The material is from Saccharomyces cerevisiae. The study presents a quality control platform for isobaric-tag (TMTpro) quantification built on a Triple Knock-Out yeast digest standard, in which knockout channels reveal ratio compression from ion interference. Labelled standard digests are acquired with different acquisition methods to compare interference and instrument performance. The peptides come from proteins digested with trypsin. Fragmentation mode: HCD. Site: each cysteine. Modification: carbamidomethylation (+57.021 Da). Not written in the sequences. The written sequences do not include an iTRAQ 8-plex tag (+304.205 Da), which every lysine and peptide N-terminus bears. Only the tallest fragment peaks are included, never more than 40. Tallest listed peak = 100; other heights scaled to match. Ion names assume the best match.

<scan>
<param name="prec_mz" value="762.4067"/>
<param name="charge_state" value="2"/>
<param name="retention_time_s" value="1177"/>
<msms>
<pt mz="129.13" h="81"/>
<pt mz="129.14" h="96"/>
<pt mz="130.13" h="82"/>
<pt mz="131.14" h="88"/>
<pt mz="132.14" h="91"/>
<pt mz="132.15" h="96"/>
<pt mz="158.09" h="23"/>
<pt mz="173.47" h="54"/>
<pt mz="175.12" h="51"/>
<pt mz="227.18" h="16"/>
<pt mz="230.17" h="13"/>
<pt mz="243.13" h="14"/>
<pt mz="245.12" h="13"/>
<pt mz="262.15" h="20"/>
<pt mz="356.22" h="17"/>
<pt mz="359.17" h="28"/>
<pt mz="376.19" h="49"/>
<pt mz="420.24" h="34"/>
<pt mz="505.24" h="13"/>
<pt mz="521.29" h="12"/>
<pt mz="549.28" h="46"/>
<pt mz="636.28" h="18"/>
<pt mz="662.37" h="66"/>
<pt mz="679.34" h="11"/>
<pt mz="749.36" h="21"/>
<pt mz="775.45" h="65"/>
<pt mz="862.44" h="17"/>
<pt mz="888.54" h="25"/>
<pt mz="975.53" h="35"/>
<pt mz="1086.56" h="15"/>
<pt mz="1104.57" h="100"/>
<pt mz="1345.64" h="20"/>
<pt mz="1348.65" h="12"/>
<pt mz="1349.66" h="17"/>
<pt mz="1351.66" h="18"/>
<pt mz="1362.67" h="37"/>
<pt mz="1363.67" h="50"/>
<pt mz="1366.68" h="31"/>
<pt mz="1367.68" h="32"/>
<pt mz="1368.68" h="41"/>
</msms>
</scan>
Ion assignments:
ion	m/z
y1-NH3	158.09
y1	175.12
int IL	227.18
int EI	243.13
y2-NH3	245.12
y2	262.15
int EIL	356.22
y3-NH3	359.17
y3	376.19
b1	420.24
y4	505.24
a2	521.29
b2	549.28
y5	636.28
b3	662.37
y6	749.36
b4	775.45
y7	862.44
b5	888.54
y8	975.53
y9-H2O	1086.56
y9	1104.57
First choice: DEILLMENSR, confident, 99%
Modifications: only the fixed ones
Formula: C57[13C]7H110N17[15N]O22S
Theoretical neutral mass: 1522.7968 Da
Error: +1.3 ppm
Matched intensity: 44%
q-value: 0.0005
Source protein: Ribonucleoside-diphosphate reductase small chain 2 (RNR4, P49723)
Measured neutral mass: 1522.799 Da